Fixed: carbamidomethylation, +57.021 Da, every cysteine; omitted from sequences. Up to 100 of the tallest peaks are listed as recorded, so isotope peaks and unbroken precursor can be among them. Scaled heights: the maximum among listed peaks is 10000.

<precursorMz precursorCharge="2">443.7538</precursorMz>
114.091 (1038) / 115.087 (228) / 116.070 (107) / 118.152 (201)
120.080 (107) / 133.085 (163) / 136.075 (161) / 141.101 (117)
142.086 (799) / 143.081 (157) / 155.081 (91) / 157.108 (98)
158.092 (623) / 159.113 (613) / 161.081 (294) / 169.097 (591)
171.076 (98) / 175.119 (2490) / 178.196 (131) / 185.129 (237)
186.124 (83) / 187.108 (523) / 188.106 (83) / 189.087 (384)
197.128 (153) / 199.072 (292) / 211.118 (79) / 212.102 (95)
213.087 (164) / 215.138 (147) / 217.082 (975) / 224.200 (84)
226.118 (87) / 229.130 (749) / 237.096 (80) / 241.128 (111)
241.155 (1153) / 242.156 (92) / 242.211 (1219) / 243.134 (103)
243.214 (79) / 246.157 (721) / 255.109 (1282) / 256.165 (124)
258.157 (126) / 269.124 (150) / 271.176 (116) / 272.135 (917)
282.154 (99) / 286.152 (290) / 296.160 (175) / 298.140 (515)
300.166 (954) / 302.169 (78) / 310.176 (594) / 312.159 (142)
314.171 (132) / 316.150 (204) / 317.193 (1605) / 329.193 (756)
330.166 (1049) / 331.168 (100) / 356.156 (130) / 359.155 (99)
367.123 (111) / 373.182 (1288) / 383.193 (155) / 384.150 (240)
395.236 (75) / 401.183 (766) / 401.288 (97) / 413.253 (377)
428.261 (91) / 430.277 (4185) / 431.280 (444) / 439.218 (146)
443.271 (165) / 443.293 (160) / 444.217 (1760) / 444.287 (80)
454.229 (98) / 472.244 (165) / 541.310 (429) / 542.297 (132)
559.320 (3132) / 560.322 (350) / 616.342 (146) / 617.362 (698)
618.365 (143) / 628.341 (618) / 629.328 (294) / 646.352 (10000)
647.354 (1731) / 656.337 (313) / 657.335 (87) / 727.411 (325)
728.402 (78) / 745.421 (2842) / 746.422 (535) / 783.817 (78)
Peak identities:
175.119,y1
246.157,y2
317.193,y3
430.277,y4
559.320,y5
646.352,y6
745.421,y7
142.086,b1
241.155,b2
157.108,y1-H2O
158.092,y1-NH3
229.130,y2-NH3
300.166,y3-NH3
413.253,y4-NH3
541.310,y5-H2O
542.297,y5-NH3
628.341,y6-H2O
629.328,y6-NH3
727.411,y7-H2O
310.176,b3-H2O
439.218,b4-H2O
114.091,a1
115.087,internal-AA-CO
143.081,internal-AA
159.113,internal-VS-CO
169.097,internal-VS-H2O
185.129,internal-LA
187.108,internal-VS
189.087,internal-SE-CO
199.072,internal-SE-H2O
215.138,internal-EL-CO
217.082,internal-SE
243.134,internal-EL
256.165,internal-LAA
296.160,internal-ELA-H2O
298.140,internal-VSE-H2O
314.171,internal-ELA
316.150,internal-VSE
330.166,internal-SEL
242.156,b2 isotope
331.168,internal-SEL isotope
431.280,y4 isotope
560.322,y5 isotope
647.354,y6 isotope
746.422,y7 isotope
Peptide: (+42.01)-VVSELAAR
How sure: 0.99
Mods: acetylation on the N-terminus
Theoretical neutral mass: 885.4920 Da
Precursor error: +1.2 ppm
Cleavages seen: 7 of 7
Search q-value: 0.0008
From protein: Uncharacterized protein CXorf38 homolog (Q8C5K5)
Residues: 2-9
Measured neutral mass: 885.493 Da
Residues whose order the peaks leave open: none

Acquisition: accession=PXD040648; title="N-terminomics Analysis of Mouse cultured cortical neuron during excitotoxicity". The sample originates from Mus musculus. Sample conditions: strain: C57BL/6; material: primary cortical neurons (embryonic, 7 days in vitro); medium: neurobasal medium with B27; extract: N-terminal peptide enrichment (TAILS); fraction: fraction 1. Protease: trypsin. Instrument used: LTQ Orbitrap. Fragmentation used: HCD.